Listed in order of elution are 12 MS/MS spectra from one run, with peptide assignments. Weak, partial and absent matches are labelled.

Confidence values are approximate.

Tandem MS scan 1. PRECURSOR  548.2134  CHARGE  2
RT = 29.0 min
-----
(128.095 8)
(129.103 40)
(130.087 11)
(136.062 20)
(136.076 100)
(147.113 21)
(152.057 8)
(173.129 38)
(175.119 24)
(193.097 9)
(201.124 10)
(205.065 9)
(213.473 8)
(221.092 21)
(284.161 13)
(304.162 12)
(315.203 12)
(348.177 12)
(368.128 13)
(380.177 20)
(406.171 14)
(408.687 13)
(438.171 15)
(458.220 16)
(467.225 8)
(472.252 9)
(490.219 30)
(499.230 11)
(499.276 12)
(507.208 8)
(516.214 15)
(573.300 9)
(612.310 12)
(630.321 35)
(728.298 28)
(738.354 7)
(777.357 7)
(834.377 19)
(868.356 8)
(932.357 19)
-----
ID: YGM[+15.9949]GTS[+79.9663]VER
How sure: good
Mass error: +1.7 ppm
Bond coverage: 5 of 8
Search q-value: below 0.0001
Protein match: Pyruvate dehydrogenase E1 component subunit alpha, somatic form, mitochondrial (PDHA1, P08559)
What each peak is: 136.076 Imm-Y; 175.119 y1; 193.097 a2; 205.065 internal-GM[+15.9949]; 221.092 b2; 304.162 y2; 368.128 b3; 406.171 y7-CH4SO++; 438.171 y7++; 472.252 y4-H3PO4; 499.230 parent-H3PO4++; 516.214 parent-CH4SO++; 573.300 y5-H3PO4; 630.321 y6-H3PO4; 728.298 y6; 777.357 y7-H3PO4; 834.377 y8-H3PO4; 868.356 y8-CH4SO; 932.357 y8

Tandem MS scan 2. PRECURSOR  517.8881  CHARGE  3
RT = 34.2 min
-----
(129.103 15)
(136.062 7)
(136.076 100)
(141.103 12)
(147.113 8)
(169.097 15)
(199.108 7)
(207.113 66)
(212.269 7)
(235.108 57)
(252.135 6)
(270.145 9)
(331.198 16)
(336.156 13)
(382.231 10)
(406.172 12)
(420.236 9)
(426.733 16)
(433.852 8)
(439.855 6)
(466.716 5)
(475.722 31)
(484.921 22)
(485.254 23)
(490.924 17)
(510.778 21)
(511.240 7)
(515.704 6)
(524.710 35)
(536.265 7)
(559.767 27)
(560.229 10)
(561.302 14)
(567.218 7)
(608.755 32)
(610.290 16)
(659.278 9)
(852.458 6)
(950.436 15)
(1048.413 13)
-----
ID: YATPAPSAKS[+79.9663]S[+79.9663]PSK
How sure: good
Alternative assignments: YATPAPS[+79.9663]AKSS[+79.9663]PSK, speculative
The doubt is over which residue is modified.
Mass error: +0.4 ppm
Bond coverage: 6 of 13
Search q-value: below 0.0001
Protein match: Dihydropyrimidinase-related protein 1 (CRMP1, Q14194)
What each peak is under the best match: 129.103 y1-H2O; 136.076 Imm-Y; 141.103 internal-PA-CO; 147.113 y1; 169.097 internal-PA; 199.108 internal-TP; 207.113 a2; 235.108 b2; 252.135 internal-ATP-H2O; 270.145 internal-ATP; 331.198 y3; 336.156 b3; 406.172 y11+++; 439.855 y12+++; 475.722 y9-H3PO4++; 511.240 y10-H3PO4++; 515.704 y9-H2O++; 524.710 y9++; 559.767 y11-H3PO4++; 560.229 y10++; 567.218 y5-H3PO4; 608.755 y11++; 610.290 y12-H3PO4++; 659.278 y12++; 950.436 y9-H3PO4; 1048.413 y9

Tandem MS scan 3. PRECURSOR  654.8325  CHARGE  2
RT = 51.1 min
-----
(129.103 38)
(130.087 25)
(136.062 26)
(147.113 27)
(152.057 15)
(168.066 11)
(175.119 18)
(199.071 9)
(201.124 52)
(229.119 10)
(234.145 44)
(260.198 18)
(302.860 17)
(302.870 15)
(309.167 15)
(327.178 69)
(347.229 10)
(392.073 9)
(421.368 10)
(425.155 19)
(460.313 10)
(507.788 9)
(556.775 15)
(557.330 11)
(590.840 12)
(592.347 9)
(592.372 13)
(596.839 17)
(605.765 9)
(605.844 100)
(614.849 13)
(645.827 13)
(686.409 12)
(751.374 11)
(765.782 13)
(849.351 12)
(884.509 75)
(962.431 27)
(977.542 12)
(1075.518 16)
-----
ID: RST[+79.9663]PTPELISK
How sure: tentative
Alternative assignments: RS[+79.9663]TPTPELISK, tentative
The doubt is over which residue is modified.
Protein match: SH3-containing GRB2-like protein 3-interacting protein 1 (SGIP1, Q9BQI5)
What each peak is under the best match: 129.103 y1-H2O; 130.087 y1-NH3; 147.113 y1; 201.124 internal-IS; 234.145 y2; 327.178 b3-H3PO4; 347.229 y3; 425.155 b3; 460.313 y4; 605.844 parent-H3PO4++; 645.827 parent-H2O++; 686.409 y6; 751.374 b7-H3PO4; 849.351 b7; 884.509 y8; 962.431 b8; 977.542 b9-H3PO4; 1075.518 b9

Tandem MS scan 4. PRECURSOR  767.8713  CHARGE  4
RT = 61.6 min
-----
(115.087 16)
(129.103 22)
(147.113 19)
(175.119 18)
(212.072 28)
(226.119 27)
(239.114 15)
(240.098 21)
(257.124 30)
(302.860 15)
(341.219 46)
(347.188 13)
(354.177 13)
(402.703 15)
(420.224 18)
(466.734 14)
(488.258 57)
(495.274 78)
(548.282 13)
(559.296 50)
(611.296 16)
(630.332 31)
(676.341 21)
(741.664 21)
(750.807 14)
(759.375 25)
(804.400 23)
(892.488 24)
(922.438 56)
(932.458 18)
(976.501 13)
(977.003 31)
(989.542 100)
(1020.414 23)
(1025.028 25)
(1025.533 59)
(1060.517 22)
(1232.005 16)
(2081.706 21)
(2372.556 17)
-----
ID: GSGVAQS[+79.9663]PQQPPPQQQQQQPPQQPTPPK
How sure: tentative
Alternative assignments: GS[+79.9663]GVAQSPQQPPPQQQQQQPPQQPTPPK, tentative
The doubt is over which residue is modified.
Protein match: Phosphofurin acidic cluster sorting protein 1 (PACS1, Q6VY07)
What each peak is under the best match: 129.103 y1-H2O; 147.113 y1; 226.119 internal-PQ; 257.124 internal-QQ; 341.219 y3; 354.177 b5-H2O; 420.224 internal-QPPP; 495.274 y9++; 548.282 internal-PQQPP; 676.341 internal-PPPQQQ; 892.488 y8; 922.438 b10-H3PO4; 976.501 y17++; 977.003 y17++ isotope; 989.542 y9; 1020.414 b10; 1025.028 y18++; 1025.533 y18++ isotope

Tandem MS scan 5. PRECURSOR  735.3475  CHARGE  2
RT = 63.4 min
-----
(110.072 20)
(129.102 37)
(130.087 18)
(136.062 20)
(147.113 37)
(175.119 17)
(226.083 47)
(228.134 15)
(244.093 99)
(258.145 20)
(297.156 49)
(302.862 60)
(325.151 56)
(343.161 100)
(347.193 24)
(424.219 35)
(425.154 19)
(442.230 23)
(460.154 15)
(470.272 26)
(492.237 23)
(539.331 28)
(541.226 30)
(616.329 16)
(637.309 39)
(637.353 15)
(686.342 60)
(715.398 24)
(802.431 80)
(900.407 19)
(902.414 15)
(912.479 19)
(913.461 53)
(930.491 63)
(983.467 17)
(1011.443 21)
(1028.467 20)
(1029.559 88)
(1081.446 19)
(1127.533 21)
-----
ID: ENVVQSVT[+79.9663]SVAEK
How sure: good
Mass error: -0.4 ppm
Bond coverage: 6 of 12
Protein match: Gamma-synuclein (SNCG, O76070)
What each peak is: 129.102 y1-H2O; 130.087 y1-NH3; 147.113 y1; 226.083 b2-H2O; 228.134 internal-VQ; 244.093 b2; 258.145 y2-H2O; 325.151 b3-H2O; 343.161 b3; 347.193 y3; 424.219 b4-H2O; 442.230 b4; 616.329 y6-H3PO4; 715.398 y7-H3PO4; 802.431 y8-H3PO4; 900.407 y8; 930.491 y9-H3PO4; 1011.443 y9-NH3; 1028.467 y9; 1029.559 y10-H3PO4; 1127.533 y10

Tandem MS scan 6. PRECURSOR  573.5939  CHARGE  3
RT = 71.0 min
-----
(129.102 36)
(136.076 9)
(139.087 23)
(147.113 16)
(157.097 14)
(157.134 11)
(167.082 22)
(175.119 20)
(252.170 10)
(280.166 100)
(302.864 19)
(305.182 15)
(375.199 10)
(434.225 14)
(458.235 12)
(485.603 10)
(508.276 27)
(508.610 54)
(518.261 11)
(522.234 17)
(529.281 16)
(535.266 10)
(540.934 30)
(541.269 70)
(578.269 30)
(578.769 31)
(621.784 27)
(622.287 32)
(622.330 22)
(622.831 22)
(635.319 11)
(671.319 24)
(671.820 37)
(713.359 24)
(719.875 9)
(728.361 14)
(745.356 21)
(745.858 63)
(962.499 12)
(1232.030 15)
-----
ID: S[+79.9663]PLVSPSKS[+79.9663]LEEGTK
How sure: fair
Alternative assignments: S[+79.9663]PLVSPS[+79.9663]KSLEEGTK, speculative
The doubt is over which residue is modified.
Protein match: Beta-adducin (ADD2, P35612)
What each peak is under the best match: 129.102 y1-H2O; 147.113 y1; 167.082 b2-H3PO4; 280.166 b3-H3PO4; 305.182 y3; 434.225 y4; 529.281 y10-H3PO4++; 540.934 parent-H3PO4+++; 578.269 y10++; 578.769 y10++ isotope; 621.784 y11++; 622.287 y11++ isotope; 622.330 y12-H3PO4++; 622.831 y12-H3PO4++ isotope; 671.319 y12++; 671.820 y12++ isotope

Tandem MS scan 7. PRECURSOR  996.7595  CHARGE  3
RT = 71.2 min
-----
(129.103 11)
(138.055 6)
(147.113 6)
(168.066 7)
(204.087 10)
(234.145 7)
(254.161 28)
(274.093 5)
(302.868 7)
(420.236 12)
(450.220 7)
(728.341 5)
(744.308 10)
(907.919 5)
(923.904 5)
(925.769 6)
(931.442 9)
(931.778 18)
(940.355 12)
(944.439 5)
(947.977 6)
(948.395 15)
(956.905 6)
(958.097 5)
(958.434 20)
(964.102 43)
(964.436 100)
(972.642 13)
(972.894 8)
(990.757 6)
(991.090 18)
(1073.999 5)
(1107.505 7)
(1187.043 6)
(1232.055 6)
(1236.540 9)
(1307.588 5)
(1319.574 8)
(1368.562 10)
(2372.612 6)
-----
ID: RPPS[+79.9663]PEPSTKVS[+79.9663]EEAESQQQWDTSK
How sure: tentative
Alternative assignments: RPPS[+79.9663]PEPS[+79.9663]TKVSEEAESQQQWDTSK, speculative; RPPS[+79.9663]PEPST[+79.9663]KVSEEAESQQQWDTSK, speculative
The doubt is over which residue is modified.
Protein match: Spectrin beta chain, non-erythrocytic 1 (SPTBN1, Q01082)
What each peak is under the best match: 129.103 y1-H2O; 147.113 y1; 234.145 y2; 254.161 b2; 420.236 b4-H3PO4; 450.220 y4; 744.308 b6; 964.102 parent-H3PO4+++; 964.436 parent-H3PO4+++ isotope; 990.757 parent-H2O+++; 991.090 parent-NH3+++; 1073.999 y19-H3PO4++; 1107.505 y9; 1187.043 y21-H3PO4++; 1236.540 y10; 1307.588 y11

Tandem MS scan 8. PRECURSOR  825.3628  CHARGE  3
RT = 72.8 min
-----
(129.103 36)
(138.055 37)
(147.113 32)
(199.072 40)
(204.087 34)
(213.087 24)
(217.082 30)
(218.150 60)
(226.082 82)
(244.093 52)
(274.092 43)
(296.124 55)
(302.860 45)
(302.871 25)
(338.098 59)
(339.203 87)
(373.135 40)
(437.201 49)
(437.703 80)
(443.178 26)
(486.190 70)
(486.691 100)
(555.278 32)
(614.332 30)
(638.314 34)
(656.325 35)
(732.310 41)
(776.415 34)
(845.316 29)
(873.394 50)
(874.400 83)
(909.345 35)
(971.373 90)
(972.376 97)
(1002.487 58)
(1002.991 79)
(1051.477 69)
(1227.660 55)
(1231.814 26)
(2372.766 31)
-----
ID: ENEPDDAATHS[+79.9663]PPGTVSALQETK
How sure: tentative
Alternative assignments: ENEPDDAAT[+79.9663]HSPPGTVSALQETK, speculative
The doubt is over which residue is modified.
What each peak is under the best match: 129.103 y1-H2O; 147.113 y1; 226.082 b2-H2O; 244.093 b2; 373.135 b3; 614.332 y12++; 776.415 y7; 1002.487 y20-H3PO4++; 1002.991 y20-H3PO4++ isotope; 1051.477 y20++; 1227.660 y12

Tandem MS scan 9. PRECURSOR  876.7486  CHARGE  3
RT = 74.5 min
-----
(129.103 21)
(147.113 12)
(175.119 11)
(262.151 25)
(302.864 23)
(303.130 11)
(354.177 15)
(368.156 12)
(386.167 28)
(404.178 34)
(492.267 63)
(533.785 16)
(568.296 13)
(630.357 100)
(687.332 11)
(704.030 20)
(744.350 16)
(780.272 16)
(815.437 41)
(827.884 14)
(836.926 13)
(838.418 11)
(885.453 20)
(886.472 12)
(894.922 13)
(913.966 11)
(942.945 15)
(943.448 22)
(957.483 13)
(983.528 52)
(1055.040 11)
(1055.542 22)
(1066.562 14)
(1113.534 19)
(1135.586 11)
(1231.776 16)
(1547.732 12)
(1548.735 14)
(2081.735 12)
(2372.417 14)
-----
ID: SSGATPVSGPPPPSASST[+79.9663]PAGQPTAVSR
How sure: fair
Alternative assignments: SSGATPVSGPPPPSAS[+79.9663]STPAGQPTAVSR, speculative
The doubt is over which residue is modified.
What each peak is under the best match: 175.119 y1; 262.151 y2; 303.130 b4; 354.177 internal-PAGQ; 386.167 b5-H2O; 404.178 b5; 492.267 y10++; 533.785 y11-H3PO4++; 630.357 y6; 687.332 b8; 744.350 b9; 815.437 y8; 886.472 y9; 942.945 y19++; 943.448 y19++ isotope; 983.528 y10; 1066.562 y11-H3PO4; 1547.732 b18-H3PO4; 1548.735 b18-H3PO4 isotope

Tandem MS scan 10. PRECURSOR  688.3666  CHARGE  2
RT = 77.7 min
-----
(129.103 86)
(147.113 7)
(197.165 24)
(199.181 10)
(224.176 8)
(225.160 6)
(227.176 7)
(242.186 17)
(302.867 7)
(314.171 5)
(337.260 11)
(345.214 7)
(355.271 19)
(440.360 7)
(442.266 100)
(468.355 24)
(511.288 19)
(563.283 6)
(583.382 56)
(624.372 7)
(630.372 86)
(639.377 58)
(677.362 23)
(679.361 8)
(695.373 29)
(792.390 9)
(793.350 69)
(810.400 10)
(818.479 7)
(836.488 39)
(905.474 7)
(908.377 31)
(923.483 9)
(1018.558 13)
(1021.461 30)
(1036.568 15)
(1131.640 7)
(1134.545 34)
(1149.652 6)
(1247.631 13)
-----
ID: KLLLDPSS[+79.9663]PPTK
How sure: good
Mass error: +1.9 ppm
Bond coverage: 8 of 11
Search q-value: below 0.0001
Protein match: Ragulator complex protein LAMTOR1 (LAMTOR1, Q6IAA8)
What each peak is: 129.103 y1-H2O; 147.113 y1; 199.181 internal-LL-CO; 224.176 b2-H2O; 225.160 b2-NH3; 227.176 internal-LL; 242.186 b2; 337.260 b3-H2O; 345.214 y3; 355.271 b3; 440.360 a4; 442.266 y4; 468.355 b4; 511.288 y5-H3PO4; 583.382 b5; 639.377 parent-H3PO4++; 679.361 parent-H2O++; 695.373 y7-H3PO4; 793.350 y7; 810.400 y8-H3PO4; 836.488 b8-H3PO4; 908.377 y8; 923.483 y9-H3PO4; 1021.461 y9; 1036.568 y10-H3PO4; 1131.640 b11-H3PO4; 1134.545 y10; 1149.652 y11-H3PO4; 1247.631 y11

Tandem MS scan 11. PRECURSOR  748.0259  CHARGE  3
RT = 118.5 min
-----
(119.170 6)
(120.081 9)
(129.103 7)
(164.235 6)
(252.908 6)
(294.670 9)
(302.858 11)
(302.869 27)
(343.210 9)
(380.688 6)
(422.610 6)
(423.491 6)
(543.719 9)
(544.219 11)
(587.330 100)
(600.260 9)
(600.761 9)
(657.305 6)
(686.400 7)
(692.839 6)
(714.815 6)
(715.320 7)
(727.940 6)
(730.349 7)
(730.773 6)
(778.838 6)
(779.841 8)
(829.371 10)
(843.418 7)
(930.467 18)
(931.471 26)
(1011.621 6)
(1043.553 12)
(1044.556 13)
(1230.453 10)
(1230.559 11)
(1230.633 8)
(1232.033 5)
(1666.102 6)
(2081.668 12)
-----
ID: KKGSMS[+79.9663]DSANILDEVPFPAR
How sure: speculative
Alternative assignments: KKGS[+79.9663]MSDSANILDEVPFPAR, speculative; KKGSMSDS[+79.9663]ANILDEVPFPAR, speculative
The doubt is over which residue is modified.
Protein match: Membrane protein MLC1 (MLC1, Q15049)
What each peak is under the best match: 120.081 Imm-F; 129.103 b2++; 343.210 y3; 543.719 b10++; 544.219 b10++ isotope; 587.330 y5; 600.260 b11++; 600.761 b11++ isotope; 686.400 y6; 778.838 b14++; 930.467 y8; 1043.553 y9; 1044.556 y9 isotope

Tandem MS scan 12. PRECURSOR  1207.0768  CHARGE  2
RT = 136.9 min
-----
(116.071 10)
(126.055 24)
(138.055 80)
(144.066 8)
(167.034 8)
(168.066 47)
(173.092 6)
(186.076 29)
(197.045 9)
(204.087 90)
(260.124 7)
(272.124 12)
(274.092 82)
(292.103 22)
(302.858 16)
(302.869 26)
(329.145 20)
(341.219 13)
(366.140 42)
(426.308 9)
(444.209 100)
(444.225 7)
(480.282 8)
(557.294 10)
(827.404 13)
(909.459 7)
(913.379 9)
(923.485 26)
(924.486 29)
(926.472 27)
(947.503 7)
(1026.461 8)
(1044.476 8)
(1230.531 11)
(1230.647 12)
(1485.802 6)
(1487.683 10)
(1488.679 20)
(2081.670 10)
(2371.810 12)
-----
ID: EVGWVQQVPNATT[+79.9663]PPATLPSSGP
How sure: fair
Alternative assignments: EVGWVQQVPNAT[+79.9663]TPPATLPSSGP, speculative
The doubt is over which residue is modified.
Protein match: Cytoglobin (CYGB, Q8WWM9)
What each peak is under the best match: 116.071 y1; 173.092 y2; 260.124 y3; 272.124 internal-PSS; 329.145 y4-H2O; 444.209 y5; 480.282 internal-PPATL; 557.294 y6; 827.404 b7; 923.485 y10; 924.486 y10 isotope; 926.472 b8; 1487.683 y15

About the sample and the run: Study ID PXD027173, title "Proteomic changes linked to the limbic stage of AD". Sample source (organism): Homo sapiens. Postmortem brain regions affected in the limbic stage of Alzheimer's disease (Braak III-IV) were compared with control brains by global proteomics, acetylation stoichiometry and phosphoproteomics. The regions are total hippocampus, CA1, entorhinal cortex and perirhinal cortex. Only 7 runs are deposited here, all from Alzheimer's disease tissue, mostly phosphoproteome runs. Sample details: material: brain tissue, entorhinal cortex; clinical group: Alzheimer's disease (Braak stage III-IV); extract: Fe(III)-IMAC phosphopeptide enrichment. Proteins were digested with trypsin. MS2 spectra: HCD, acquired on Q Exactive HF.